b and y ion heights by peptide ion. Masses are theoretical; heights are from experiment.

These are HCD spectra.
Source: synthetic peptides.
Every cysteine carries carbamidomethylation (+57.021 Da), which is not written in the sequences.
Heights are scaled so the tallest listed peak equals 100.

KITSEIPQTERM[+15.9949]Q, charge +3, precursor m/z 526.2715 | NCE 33
147.0764/56% y1
242.1863/6% b2
294.1118/2% y2
340.6552/2% y5(2+)
343.2340/5% b3
385.2263/3% b7(2+)
404.6845/2% y6(2+)
430.2660/3% b4
450.2129/7% y3
453.2109/100% y7(2+)
509.7529/2% y8(2+)
559.3086/62% b5
579.2555/14% y4
642.3513/2% b11(2+)
672.3926/66% b6
680.3032/56% y5
715.8690/2% b12(2+)
769.4454/3% b7
808.3618/17% y6
897.5040/3% b8
905.4146/20% y7

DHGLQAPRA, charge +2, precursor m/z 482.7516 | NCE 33
253.0931/100% b2
310.1146/29% b3
343.2088/10% y3
414.2459/19% y4
423.1987/8% b4
425.2381/36% y8(2+)
438.2278/7% b8(2+)
542.3045/30% y5
551.2573/4% b5
622.2944/3% b6
655.3886/18% y6
712.4100/95% y7

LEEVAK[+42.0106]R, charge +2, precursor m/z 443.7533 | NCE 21
175.1190/4% y1
243.1339/58% b2
345.2245/6% y2
372.1765/13% b3
387.2112/4% y6(2+)
416.2616/20% y3
471.2449/5% b4
515.3300/27% y4
644.3726/100% y5
773.4152/20% y6